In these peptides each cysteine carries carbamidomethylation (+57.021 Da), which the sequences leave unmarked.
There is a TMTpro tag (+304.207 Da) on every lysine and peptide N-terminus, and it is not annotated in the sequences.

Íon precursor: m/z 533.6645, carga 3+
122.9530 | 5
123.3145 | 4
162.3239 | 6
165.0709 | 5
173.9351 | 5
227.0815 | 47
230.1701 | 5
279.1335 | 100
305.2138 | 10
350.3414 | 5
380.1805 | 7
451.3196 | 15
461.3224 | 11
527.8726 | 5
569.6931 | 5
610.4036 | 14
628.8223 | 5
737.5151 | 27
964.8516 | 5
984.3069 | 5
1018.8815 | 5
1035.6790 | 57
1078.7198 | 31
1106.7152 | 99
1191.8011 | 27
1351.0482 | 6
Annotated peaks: 279.1335 [y2] | 305.2138 [tag ion] | 380.1805 [y3] | 461.3224 [b3^2+] | 610.4036 [b6^2+] | 737.5151 [b1] | 1035.6790 [b4] | 1078.7198 [a5] | 1106.7152 [b5]
Ranked matches: {"KIANAITPY": "very strong"}
Monoisotopic mass: 1597.9689 Da
Share of listed intensity explained: 69%
Bond coverage: 6 of 8
Neutral mass: 1597.972 Da
Cleavage: one end was not made by the enzyme
Order not fixed by the main ion series: I2-A3, P8-Y9

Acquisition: The digestion used trypsin. Instrument used: Orbitrap Exploris 480. Fragments with a clear isotope pattern were recalculated as singly charged ions.